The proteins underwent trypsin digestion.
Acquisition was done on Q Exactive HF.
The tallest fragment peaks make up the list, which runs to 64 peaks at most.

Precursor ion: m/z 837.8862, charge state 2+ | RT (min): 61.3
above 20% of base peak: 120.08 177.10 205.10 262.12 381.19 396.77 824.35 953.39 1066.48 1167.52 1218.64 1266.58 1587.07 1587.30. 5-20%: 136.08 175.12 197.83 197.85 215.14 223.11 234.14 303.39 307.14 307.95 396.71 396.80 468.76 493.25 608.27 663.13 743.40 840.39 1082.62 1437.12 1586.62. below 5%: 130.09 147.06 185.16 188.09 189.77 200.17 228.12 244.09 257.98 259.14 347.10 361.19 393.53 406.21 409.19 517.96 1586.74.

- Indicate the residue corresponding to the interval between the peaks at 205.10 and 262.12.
  The step is 57.02; glycine (G) has residue mass 57.02 and matches it.

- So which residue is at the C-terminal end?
  K, that is, lysine.

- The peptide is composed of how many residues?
  Number of residues: 15.

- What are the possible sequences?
  GFGFVTLESEDC(+57.02)VSK [almost certain, 99%]

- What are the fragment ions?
  234.14 -> y2, 493.25 -> y4, 608.27 -> y5, 824.35 -> y7, 953.39 -> y8, 1066.48 -> y9, 1167.52 -> y10, 1266.58 -> y11, 205.10 -> b2, 262.12 -> b3, 409.19 -> b4, 130.09 -> y1-NH3, 177.10 -> a2, 381.19 -> a4, 215.14 -> int(TL), 120.08 -> immonium F

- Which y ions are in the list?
  y2, y4, y5, y7, y8, y9, y10 and y11.

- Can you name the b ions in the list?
  b2, b3 and b4.

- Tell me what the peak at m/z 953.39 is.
  m/z 953.39 is assigned as y8, that is, the last 8 residues (ESEDCVSK), charge 1+.

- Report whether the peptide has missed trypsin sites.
  None.